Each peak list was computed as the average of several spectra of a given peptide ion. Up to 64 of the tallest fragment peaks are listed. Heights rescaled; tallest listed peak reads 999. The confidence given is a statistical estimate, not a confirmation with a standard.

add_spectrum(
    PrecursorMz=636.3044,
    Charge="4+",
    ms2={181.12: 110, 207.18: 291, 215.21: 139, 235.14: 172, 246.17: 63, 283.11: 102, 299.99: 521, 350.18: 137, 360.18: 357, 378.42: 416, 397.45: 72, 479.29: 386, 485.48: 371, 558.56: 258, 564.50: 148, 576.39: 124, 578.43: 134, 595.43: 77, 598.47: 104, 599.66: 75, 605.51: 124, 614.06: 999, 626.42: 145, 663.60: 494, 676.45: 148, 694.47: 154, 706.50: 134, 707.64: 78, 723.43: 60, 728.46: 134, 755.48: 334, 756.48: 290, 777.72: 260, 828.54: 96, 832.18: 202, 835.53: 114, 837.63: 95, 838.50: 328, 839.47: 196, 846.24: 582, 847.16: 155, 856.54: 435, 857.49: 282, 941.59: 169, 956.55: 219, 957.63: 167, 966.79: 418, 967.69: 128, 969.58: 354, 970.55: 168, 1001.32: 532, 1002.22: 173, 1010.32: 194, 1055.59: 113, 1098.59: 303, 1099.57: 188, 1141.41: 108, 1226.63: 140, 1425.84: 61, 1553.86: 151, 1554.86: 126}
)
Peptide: GRHQFETIEQVVEHIQSFDQD, very strong, 99%
Calculated mass: 2541.1884 Da | Matched intensity: 62%
Assignments: y3-17 = 360.18 | b6^2+ = 378.42 | b4 = 479.29 | b8^2+ = 485.48 | b14^3+ = 564.50 | b10^2+ = 614.06 | b5 = 626.42 | b11^2+ = 663.60 | b6 = 755.48 | b13^2+ = 777.72 | b7-18 = 838.50 | b14^2+ = 846.24 | b7 = 856.54 | b7 iso1 = 857.49 | a8 = 941.59 | b16^2+ = 966.79 | b8 = 969.58 | b8 iso1 = 970.55 | b17-18^2+ = 1001.32 | b17^2+ = 1010.32 | b9 = 1098.59 | b9 iso1 = 1099.57 | b19^2+ = 1141.41 | b10 = 1226.63 | b13 = 1553.86 | b13 iso1 = 1554.86

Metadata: Taxon: Zea mays. Dissociation method: HCD. Fragment m/z values are accurate only to about 0.5.